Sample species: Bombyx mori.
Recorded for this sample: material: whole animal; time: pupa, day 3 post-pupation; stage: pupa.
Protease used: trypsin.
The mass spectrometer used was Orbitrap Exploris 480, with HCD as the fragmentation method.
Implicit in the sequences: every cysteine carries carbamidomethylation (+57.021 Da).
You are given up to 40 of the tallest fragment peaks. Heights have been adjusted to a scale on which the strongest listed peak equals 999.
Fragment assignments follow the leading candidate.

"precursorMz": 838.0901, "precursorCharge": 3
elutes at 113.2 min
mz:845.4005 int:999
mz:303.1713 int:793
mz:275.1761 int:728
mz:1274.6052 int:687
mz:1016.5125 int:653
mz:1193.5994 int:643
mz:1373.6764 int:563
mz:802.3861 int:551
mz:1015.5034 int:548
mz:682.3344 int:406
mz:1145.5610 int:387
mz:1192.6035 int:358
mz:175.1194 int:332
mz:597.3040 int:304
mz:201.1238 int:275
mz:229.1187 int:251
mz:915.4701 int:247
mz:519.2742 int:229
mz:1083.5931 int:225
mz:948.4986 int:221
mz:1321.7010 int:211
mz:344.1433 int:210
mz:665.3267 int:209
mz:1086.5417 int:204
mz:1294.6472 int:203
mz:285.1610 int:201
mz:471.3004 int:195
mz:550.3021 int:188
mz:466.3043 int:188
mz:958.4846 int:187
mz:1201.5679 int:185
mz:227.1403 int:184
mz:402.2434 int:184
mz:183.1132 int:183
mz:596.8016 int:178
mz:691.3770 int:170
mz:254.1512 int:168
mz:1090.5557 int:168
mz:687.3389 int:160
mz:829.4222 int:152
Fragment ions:
175.1194 → y1
519.2742 → y4
682.3344 → y5
845.4005 → y6
958.4846 → y7
1015.5034 → y8
1086.5417 → y9
1201.5679 → y10
254.1512 → b3
466.3043 → b5
1083.5931 → b10
344.1433 → internal VED
1016.5125 → y8 13C
Interpretation: GPVLVFNNIEVEDAGIYYCIAR
How sure: near certain, 99%
Modifications: only the fixed ones
Mass error: +0.7 ppm
Bond coverage: 11 of 21
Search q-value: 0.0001
Observed mass: 2511.248 Da
Residues the ladder does not order: G1-V3, L4-V5, F6-E10, V11-E12, C19-A21